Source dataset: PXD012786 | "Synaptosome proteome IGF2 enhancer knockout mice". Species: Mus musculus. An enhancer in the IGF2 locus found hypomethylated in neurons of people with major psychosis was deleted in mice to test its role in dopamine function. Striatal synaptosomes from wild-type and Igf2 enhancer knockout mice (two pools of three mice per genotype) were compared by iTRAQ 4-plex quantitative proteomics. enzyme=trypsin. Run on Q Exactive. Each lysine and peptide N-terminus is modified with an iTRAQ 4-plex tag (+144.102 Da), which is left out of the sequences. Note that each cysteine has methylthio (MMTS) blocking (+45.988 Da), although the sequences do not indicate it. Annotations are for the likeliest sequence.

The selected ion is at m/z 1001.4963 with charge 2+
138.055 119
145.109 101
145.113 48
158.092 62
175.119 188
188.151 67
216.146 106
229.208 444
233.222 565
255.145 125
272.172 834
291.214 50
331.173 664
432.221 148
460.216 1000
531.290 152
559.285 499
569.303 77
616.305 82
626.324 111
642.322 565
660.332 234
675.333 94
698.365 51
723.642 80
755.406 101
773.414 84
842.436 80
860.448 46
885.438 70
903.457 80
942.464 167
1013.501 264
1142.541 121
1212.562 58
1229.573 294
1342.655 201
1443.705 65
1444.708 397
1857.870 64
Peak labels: whole tag 145.109, y1-17 158.092, y1 175.119, a1 188.151, b1 216.146, y2-17 255.145, y2 272.172, b2 331.173, a3 432.221, b3 460.216, a4 531.290, b4 559.285, y5 569.303, y6 626.324, b5-18 642.322, b5 660.332, b6-18 755.406, b6 773.414, b7-18 842.436, b7 860.448, y9 885.438, y10 942.464, y11 1013.501, y12 1142.541, y13 1229.573, y14 1342.655, y15 1443.705
Candidates:
1) ADEVTLSEAGSTAGPAEPR (0.99)
Elemental formula: C80[13C]3H136N23[15N]O33; Intensity explained: 75%; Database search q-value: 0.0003; Organism: Mus musculus; Precursor neutral mass: 2000.978 Da